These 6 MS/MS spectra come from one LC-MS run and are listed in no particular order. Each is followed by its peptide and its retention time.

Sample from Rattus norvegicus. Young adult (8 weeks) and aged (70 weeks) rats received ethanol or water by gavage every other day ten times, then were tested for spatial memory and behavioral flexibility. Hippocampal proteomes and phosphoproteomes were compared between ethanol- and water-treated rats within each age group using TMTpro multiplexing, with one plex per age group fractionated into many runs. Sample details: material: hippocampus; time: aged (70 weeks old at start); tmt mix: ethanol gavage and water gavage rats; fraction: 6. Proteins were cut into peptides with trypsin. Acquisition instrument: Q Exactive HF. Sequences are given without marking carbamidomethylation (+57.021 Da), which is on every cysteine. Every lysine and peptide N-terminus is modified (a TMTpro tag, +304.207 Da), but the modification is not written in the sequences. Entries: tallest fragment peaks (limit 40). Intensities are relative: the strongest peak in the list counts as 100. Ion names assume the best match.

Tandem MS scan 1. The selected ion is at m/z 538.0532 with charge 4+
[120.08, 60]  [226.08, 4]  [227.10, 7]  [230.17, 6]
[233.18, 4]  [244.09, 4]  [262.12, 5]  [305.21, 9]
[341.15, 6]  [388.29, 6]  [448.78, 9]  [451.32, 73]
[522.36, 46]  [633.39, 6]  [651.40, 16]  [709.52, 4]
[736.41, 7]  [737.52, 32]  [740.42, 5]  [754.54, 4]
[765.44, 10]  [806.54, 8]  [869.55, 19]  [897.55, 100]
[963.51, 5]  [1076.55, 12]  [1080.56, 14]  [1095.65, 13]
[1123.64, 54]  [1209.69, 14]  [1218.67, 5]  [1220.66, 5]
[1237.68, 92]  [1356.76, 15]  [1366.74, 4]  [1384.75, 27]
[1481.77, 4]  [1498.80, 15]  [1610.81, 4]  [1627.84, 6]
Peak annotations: 897.55 is b2; 1237.68 is b5; 451.32 is y1; 120.08 is Imm-F; 1123.64 is b4; 522.36 is y2; 737.52 is b1; 1384.75 is b6; 869.55 is a2; 651.40 is y3; 1356.76 is a6; 1498.80 is b7; 1209.69 is a5; 1095.65 is a4; 765.44 is y4; 305.21 is tag ion; 227.10 is int(PE); 341.15 is int(PEN); 1627.84 is b8; 633.39 is y3-18; 1220.66 is b5-17; 262.12 is int(NF); 1610.81 is b8-17; 226.08 is int(EN-18); 1481.77 is b7-17; 244.09 is int(EN); 709.52 is a1; 1366.74 is b6-18
Best hit: KCPENFNEAK
Estimated confidence: almost certain
Other possibilities: nothing close
RT (min): 38.8

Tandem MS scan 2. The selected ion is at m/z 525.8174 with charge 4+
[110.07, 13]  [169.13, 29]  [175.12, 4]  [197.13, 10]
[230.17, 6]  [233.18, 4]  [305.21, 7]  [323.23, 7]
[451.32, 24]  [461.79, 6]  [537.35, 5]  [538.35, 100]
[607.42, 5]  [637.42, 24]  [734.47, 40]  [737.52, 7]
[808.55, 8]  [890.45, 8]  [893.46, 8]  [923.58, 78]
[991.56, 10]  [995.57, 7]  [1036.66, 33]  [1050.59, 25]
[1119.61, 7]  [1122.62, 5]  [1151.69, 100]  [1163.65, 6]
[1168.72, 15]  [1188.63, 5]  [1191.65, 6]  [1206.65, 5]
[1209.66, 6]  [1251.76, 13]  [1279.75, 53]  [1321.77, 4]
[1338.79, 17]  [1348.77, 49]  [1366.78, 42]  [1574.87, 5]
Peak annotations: 1151.69 is b5; 538.35 is y2; 923.58 is b3; 1279.75 is b6; 1348.77 is b7-18; 1366.78 is b7; 734.47 is y4; 1036.66 is b4; 169.13 is int(PV-28); 451.32 is y1; 637.42 is y3; 1338.79 is a7; 1251.76 is a6; 197.13 is int(PV); 808.55 is b2; 737.52 is b1; 305.21 is tag ion
Best hit: KADIDQSPVSK
Estimated confidence: almost certain
Other possibilities: nothing close
RT (min): 43.8

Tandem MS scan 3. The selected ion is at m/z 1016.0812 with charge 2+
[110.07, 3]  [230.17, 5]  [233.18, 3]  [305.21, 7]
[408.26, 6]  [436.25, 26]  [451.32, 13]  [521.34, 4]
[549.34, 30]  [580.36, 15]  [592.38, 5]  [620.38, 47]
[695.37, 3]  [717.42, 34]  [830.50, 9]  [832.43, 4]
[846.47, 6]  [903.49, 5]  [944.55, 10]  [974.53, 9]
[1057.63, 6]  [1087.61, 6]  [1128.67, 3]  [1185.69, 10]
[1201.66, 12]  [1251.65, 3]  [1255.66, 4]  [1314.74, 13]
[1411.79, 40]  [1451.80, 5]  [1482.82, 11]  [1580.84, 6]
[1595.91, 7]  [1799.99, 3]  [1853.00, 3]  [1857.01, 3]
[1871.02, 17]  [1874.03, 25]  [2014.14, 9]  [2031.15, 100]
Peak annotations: 2031.15 is precursor; 620.38 is b3; 1411.79 is y10; 717.42 is b4; 549.34 is b2; 436.25 is b1; 580.36 is y2; 451.32 is y1; 1314.74 is b10; 1201.66 is b9; 1482.82 is y11; 1185.69 is y8; 944.55 is y5; 830.50 is y4; 974.53 is b7; 1595.91 is y12; 305.21 is tag ion; 846.47 is b5; 408.26 is a1; 1087.61 is b8; 1580.84 is b12; 1057.63 is y6; 903.49 is b6; 592.38 is a3; 1451.80 is b11; 521.34 is a2; 110.07 is Imm-H; 1128.67 is y7
Best hit: MLAPEGALNIHEK
Estimated confidence: almost certain
Other possibilities: nothing close
RT (min): 61.5

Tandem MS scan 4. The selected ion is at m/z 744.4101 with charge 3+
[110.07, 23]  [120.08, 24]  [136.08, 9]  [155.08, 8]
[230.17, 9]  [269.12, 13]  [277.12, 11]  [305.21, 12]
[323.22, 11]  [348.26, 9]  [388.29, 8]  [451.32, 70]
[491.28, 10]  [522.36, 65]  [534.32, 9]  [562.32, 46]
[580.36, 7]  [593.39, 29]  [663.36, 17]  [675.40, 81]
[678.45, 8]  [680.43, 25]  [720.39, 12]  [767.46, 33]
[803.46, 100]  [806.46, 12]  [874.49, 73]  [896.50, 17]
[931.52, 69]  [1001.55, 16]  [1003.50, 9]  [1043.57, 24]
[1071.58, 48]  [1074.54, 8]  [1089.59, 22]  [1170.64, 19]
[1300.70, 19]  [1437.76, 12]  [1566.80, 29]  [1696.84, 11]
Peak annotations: 803.46 is b5; 675.40 is b4; 874.49 is b6; 451.32 is y1; 931.52 is b7; 522.36 is y2; 1071.58 is b9-18; 562.32 is b3; 767.46 is y5; 593.39 is y3; 680.43 is y4; 1043.57 is y7; 120.08 is Imm-F; 1089.59 is b9; 1300.70 is y10; 1170.64 is b10-18; 896.50 is y6; 305.21 is tag ion; 277.12 is int(FE); 491.28 is b2; 534.32 is a3; 348.26 is a1
Best hit: ADALQAGASVFESSAAK
Estimated confidence: almost certain
Other possibilities: nothing close
RT (min): 77.3

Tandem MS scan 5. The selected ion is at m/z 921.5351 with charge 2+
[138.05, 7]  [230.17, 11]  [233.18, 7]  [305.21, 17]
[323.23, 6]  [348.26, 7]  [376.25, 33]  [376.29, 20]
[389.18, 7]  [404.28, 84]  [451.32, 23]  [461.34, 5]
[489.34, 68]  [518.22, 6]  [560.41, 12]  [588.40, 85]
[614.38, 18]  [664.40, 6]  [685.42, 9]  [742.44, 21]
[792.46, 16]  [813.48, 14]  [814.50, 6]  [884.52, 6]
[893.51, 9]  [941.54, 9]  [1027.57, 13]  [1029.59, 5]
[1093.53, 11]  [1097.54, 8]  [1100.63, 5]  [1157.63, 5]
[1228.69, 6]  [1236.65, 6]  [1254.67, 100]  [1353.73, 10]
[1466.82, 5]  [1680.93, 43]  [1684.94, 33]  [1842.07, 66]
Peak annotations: 1254.67 is y10; 588.40 is b3; 489.34 is b2; 1842.07 is precursor; 376.25 is b1; 451.32 is y1; 742.44 is y4; 614.38 is y2; 305.21 is tag ion; 813.48 is y5; 560.41 is a3; 1353.73 is y11; 685.42 is y3; 941.54 is y7; 348.26 is a1; 814.50 is b5; 1228.69 is b11; 1236.65 is y10-18; 884.52 is y6; 1029.59 is b8; 1100.63 is b9; 1466.82 is y12; 461.34 is a2
Best hit: ALVPESGAAGAYK
Estimated confidence: almost certain
Other possibilities: nothing close
RT (min): 58.9

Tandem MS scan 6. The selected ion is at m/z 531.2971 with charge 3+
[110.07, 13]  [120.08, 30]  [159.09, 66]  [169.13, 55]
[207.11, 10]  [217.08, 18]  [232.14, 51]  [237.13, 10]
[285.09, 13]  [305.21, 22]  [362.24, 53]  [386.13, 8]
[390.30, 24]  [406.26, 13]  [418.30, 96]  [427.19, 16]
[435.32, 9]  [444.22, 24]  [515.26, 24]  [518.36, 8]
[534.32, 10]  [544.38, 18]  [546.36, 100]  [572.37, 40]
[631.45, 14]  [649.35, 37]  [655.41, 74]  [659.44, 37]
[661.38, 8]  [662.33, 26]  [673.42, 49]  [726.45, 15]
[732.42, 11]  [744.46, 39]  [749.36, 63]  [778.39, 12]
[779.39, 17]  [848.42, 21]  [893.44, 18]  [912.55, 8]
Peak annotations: 655.41 is b4-18; 749.36 is y7; 362.24 is b1; 232.14 is y2; 673.42 is b4; 572.37 is b3; 744.46 is b5; 120.08 is Imm-F; 662.33 is y6; 444.22 is y4; 515.26 is y5; 305.21 is tag ion; 848.42 is y8; 544.38 is a3; 427.19 is y4-17; 726.45 is b5-18; 912.55 is b7-18
Best hit: GPITAVSFAPDGR
Estimated confidence: almost certain
Other possibilities: nothing close
RT (min): 66.9